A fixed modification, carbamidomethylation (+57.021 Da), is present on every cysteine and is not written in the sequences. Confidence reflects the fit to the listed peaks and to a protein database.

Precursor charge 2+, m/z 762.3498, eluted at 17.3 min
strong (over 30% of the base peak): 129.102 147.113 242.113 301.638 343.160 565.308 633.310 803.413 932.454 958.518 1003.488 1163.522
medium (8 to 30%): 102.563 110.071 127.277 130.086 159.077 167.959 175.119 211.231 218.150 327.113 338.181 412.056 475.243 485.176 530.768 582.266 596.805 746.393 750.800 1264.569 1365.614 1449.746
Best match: GTTTCAEGIGTHYR
Conf.: 0.99
Modifications: only the fixed ones; Explained intensity: 61%; From protein: Prothrombin (f2.S, Q6DFJ5); Species: Xenopus laevis; Residues whose order the peaks leave open: G1-T2, G10-T11
Fragment ions: {"110.071": "Imm-H", "159.077": "b2", "175.119": "y1", "242.113": "b3-H2O", "338.181": "y2", "343.160": "b4-H2O", "475.243": "y3", "582.266": "y10++", "633.310": "y5", "746.393": "y6", "803.413": "y7", "932.454": "y8", "1003.488": "y9", "1163.522": "y10", "1264.569": "y11", "1365.614": "y12"}

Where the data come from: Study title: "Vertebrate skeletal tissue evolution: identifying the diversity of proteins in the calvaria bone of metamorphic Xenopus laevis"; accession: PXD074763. The analysed material came from Xenopus laevis. The sample: material: calvaria bone (frontoparietal); time: stage NF60 (metamorphic tadpole). The enzyme used for digestion was trypsin. Acquisition details: instrument Q Exactive HF-X, fragmentation HCD.